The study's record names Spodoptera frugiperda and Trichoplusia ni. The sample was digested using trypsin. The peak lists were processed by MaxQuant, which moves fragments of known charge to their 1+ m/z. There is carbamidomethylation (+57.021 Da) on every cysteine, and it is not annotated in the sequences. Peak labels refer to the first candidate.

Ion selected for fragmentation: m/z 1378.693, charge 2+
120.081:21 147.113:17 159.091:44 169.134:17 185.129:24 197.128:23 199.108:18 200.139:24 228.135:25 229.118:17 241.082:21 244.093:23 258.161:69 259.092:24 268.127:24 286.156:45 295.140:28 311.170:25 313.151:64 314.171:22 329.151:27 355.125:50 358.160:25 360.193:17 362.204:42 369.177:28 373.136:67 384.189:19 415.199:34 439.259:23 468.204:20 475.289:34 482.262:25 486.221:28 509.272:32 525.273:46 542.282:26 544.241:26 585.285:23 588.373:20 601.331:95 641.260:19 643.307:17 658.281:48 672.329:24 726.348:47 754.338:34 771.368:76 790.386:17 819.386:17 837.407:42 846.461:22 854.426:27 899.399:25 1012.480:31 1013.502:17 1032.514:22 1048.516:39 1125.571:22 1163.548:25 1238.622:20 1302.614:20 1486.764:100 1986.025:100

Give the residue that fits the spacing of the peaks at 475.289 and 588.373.
The distance between the peaks is 113.084, which fits the residue mass of leucine or isoleucine (L/I), 113.084.

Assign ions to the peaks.
y1+: 147.113
Imm-W: 159.091
a2+: 258.161
b2+: 286.156
EEN-H2O internal: 355.125
VEE internal: 358.160
y3+: 362.204
EEN internal: 373.136
b3+: 415.199
PLLD internal: 439.259
y4+: 475.289
EENI internal: 486.221
b4+: 544.241
y5+: 588.373
b5-NH3+: 641.260
b5+: 658.281
b6-NH3+: 754.338
b6+: 771.368
y7+: 846.461
y9+: 1048.516
y10+: 1163.548
y13+: 1486.764
y18+: 1986.025

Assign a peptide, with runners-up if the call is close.
WVEENIPTSTLPLLDSDEEIINTK - 0.99